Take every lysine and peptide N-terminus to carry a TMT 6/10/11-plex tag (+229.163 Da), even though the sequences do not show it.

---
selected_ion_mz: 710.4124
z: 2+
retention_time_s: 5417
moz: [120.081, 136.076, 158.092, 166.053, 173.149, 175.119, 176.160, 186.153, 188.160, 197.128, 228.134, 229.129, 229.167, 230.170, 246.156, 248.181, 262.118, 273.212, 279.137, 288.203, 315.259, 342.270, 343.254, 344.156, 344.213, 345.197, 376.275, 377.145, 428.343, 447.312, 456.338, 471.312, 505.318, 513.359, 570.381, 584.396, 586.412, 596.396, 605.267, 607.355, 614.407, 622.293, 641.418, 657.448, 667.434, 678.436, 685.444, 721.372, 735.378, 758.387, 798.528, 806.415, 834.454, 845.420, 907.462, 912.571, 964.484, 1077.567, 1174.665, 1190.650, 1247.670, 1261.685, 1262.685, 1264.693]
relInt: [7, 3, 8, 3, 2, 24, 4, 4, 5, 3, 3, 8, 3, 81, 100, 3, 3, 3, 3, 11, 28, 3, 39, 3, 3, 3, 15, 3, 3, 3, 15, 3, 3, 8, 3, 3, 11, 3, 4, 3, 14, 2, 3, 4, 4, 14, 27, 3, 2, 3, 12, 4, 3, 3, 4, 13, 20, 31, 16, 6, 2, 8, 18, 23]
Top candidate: IIGTALNFDAR (high)
Formula: C61[13C]4H107N16[15N]O18; Precursor mass error: +1.3 ppm; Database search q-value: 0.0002; Protein: Beta-alanyl-bioamine nonribosomal peptide synthetase ebony (e, Q9VDC6); Protein positions: 736-746; Organism: Drosophila melanogaster; Neutral mass: 1418.810 Da
Peak assignments:
120.08: imm F
158.09: y1-NH3
175.12: y1
228.13: internal LN
229.13: y2-NH3
230.17: intact tag
246.16: y2
262.12: internal NF
315.26: a1
343.25: b1
344.16: y3-NH3
377.15: internal NFD
428.34: a2
456.34: b2
513.36: b3
586.41: a4
596.40: b4-H2O
605.27: y5-NH3
614.41: b4
622.29: y5
657.45: a5
667.43: b5-H2O
685.44: b5
735.38: y6
798.53: b6
806.42: y7
907.46: y8
912.57: b7
964.48: y9
1077.57: y10
1174.67: b9

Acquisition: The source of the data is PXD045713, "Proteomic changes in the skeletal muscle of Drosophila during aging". The sample is from Drosophila melanogaster. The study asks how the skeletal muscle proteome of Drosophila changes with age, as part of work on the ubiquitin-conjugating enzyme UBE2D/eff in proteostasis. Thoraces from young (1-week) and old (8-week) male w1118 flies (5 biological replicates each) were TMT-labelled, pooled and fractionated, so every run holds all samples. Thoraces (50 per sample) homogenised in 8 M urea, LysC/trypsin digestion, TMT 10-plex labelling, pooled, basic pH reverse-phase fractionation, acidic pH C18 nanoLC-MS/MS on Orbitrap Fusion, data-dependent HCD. Sample conditions: run type: fraction series; strain: w1118; material: thorax (skeletal muscle), male; mixed conditions: age 1 week and 8 weeks; fraction: 10. The digesting enzyme was trypsin. Which instrument and fragmentation? Orbitrap Fusion and HCD.